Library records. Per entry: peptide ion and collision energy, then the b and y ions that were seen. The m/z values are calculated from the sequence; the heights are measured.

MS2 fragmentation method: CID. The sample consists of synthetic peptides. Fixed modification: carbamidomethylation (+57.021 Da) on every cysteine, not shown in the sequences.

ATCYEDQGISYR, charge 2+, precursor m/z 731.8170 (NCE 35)
- 333.12   4% (b3)
- 338.18   10% (y2)
- 419.71   1% (y7²⁺)
- 425.21   100% (y3)
- 496.19   5% (b4)
- 538.30   10% (y4)
- 595.32   35% (y5)
- 625.23   10% (b5)
- 645.77   72% (y10²⁺)
- 696.30   7% (y11²⁺)
- 723.38   33% (y6)
- 740.26   4% (b6)
- 838.41   35% (y7)
- 868.31   15% (b7)
- 925.34   6% (b8)
- 967.45   34% (y8)
- 1038.42   56% (b9)
- 1125.45   8% (b10)
- 1130.51   28% (y9)
- 1288.52   4% (b11)
- 1290.54   6% (y10)

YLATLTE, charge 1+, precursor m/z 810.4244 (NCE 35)
- 249.11   13% (y2)
- 277.15   12% (b2)
- 348.19   7% (b3)
- 362.19   4% (y3)
- 449.24   29% (b4)
- 463.24   18% (y4)
- 534.28   59% (y5)
- 562.32   100% (b5)
- 647.36   1% (y6)
- 663.37   49% (b6)

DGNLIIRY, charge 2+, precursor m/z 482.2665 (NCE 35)
- 173.06   2% (b2)
- 182.08   18% (y1)
- 287.10   22% (b3)
- 338.18   37% (y2)
- 339.22   6% (y5²⁺)
- 391.73   16% (b7²⁺)
- 396.24   7% (y6²⁺)
- 400.18   39% (b4)
- 424.75   4% (y7²⁺)
- 451.27   100% (y3)
- 513.27   36% (b5)
- 564.35   90% (y4)
- 626.35   16% (b6)
- 677.43   21% (y5)
- 782.45   31% (b7)
- 791.48   3% (y6)

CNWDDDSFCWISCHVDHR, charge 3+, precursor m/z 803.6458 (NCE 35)
- 275.08   9% (b2)
- 312.18   24% (y2)
- 332.17   1% (y5²⁺)
- 412.19   3% (y6²⁺)
- 427.20   4% (y3)
- 455.70   12% (y7²⁺)
- 461.16   8% (b3)
- 512.24   7% (y8²⁺)
- 526.27   3% (y4)
- 576.19   5% (b4)
- 605.28   4% (y9²⁺)
- 663.33   4% (y5)
- 685.30   14% (y10²⁺)
- 691.21   10% (b5)
- 758.83   9% (y11²⁺)
- 823.36   2% (y6)
- 859.86   26% (y13²⁺)
- 893.27   2% (b7)
- 910.39   12% (y7)
- 917.38   38% (y14²⁺)
- 942.33   3% (b14²⁺)
- 974.89   87% (y15²⁺)
- 991.87   3% (b15²⁺)
- 1023.48   5% (y8)
- 1040.34   18% (b8)
- 1049.38   20% (b16²⁺)
- 1067.93   100% (y16²⁺)
- 1117.91   4% (b17²⁺)
- 1124.95   7% (y17²⁺)
- 1200.37   2% (b9)
- 1209.56   3% (y9)
- 1499.54   1% (b11)

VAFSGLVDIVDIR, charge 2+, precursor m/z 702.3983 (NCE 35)
- 288.20   40% (y2)
- 318.18   4% (b3)
- 403.23   33% (y3)
- 405.21   9% (b4)
- 462.23   5% (b5)
- 502.30   33% (y4)
- 543.81   2% (y10²⁺)
- 575.32   36% (b6)
- 615.38   20% (y5)
- 617.35   60% (y11²⁺)
- 652.86   4% (y12²⁺)
- 674.39   40% (b7)
- 730.41   100% (y6)
- 789.41   12% (b8)
- 829.48   99% (y7)
- 902.50   22% (b9)
- 942.56   25% (y8)
- 999.58   41% (y9)
- 1001.57   26% (b10)
- 1086.62   34% (y10)
- 1116.59   21% (b11)
- 1229.68   7% (b12)
- 1233.68   10% (y11)

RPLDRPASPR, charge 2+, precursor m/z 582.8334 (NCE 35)
- 254.16   2% (b2)
- 342.20   2% (y6²⁺)
- 359.20   1% (y3)
- 367.25   1% (b3)
- 403.74   1% (b7²⁺)
- 430.24   1% (y4)
- 456.26   2% (y8²⁺)
- 482.27   62% (b4)
- 495.78   20% (b9²⁺)
- 504.78   100% (y9²⁺)
- 527.29   13% (y5)
- 638.37   5% (b5)
- 683.39   51% (y6)
- 798.42   1% (y7)
- 911.51   1% (y8)
- 990.55   5% (b9)
- 1008.56   6% (y9)

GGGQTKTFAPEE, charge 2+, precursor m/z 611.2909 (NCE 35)
- 277.10   1% (y2)
- 374.16   66% (y3)
- 401.18   2% (b5)
- 445.19   10% (y4)
- 473.24   2% (b10²⁺)
- 529.27   11% (b6)
- 537.76   9% (b11²⁺)
- 592.26   2% (y5)
- 630.32   3% (b7)
- 693.31   3% (y6)
- 777.39   12% (b8)
- 821.40   4% (y7)
- 848.43   100% (b9)
- 922.45   4% (y8)
- 945.48   1% (b10)
- 1074.52   3% (b11)

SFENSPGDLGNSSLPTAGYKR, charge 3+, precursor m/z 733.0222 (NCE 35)
- 235.11   5% (b2)
- 364.15   3% (b3)
- 396.72   5% (y7²⁺)
- 478.19   3% (b4)
- 540.30   1% (y10²⁺)
- 565.23   13% (b5)
- 625.83   9% (y12²⁺)
- 662.28   1% (b6)
- 682.37   8% (y13²⁺)
- 695.38   2% (y6)
- 768.39   4% (y15²⁺)
- 792.44   3% (y7)
- 816.92   100% (y16²⁺)
- 860.44   29% (y17²⁺)
- 917.46   45% (y18²⁺)
- 981.98   56% (y19²⁺)

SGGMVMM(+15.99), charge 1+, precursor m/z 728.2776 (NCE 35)
- 297.09   85% (y2)
- 333.12   9% (b4)
- 396.16   28% (y3)
- 432.19   44% (b5)
- 527.20   11% (y4)
- 563.23   100% (b6)
- 584.22   12% (y5)

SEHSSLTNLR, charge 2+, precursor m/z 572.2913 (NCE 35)
- 175.12   2% (y1)
- 217.08   1% (b2)
- 288.20   6% (y2)
- 354.14   16% (b3)
- 395.72   1% (y7²⁺)
- 402.25   6% (y3)
- 441.17   12% (b4)
- 464.25   100% (y8²⁺)
- 485.24   2% (b9²⁺)
- 503.29   15% (y4)
- 528.20   7% (b5)
- 616.38   10% (y5)
- 641.29   6% (b6)
- 703.41   29% (y6)
- 742.34   2% (b7)
- 790.44   52% (y7)
- 856.38   5% (b8)
- 927.50   5% (y8)
- 969.46   3% (b9)

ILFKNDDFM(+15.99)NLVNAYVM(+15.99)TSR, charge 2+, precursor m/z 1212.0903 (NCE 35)
- 510.23   15% (y4)
- 609.30   23% (y5)
- 731.41   31% (b6)
- 772.37   38% (y6)
- 843.40   23% (y7)
- 846.44   62% (b7)
- 957.45   100% (y8)
- 993.50   38% (b8)
- 1025.47   31% (y17²⁺)
- 1056.51   54% (y9)
- 1099.01   54% (y18²⁺)
- 1140.54   15% (b9)
- 1155.55   15% (y19²⁺)
- 1169.60   23% (y10)
- 1283.64   23% (y11)
- 1367.67   31% (b11)
- 1430.68   15% (y12)
- 1466.73   38% (b12)
- 1577.75   54% (y13)
- 1580.78   15% (b13)
- 1651.81   8% (b14)
- 1692.77   31% (y14)
- 1807.80   8% (y15)
- 1814.88   8% (b15)
- 1913.95   15% (b16)
- 1921.84   15% (y16)

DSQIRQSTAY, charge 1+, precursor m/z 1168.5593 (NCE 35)
- 600.31   5% (b5)
- 725.36   2% (y6)
- 728.37   1% (b6)
- 838.44   2% (y7)
- 916.45   1% (b8)
- 966.50   1% (y8)
- 987.49   5% (b9)
- 1053.53   100% (y9)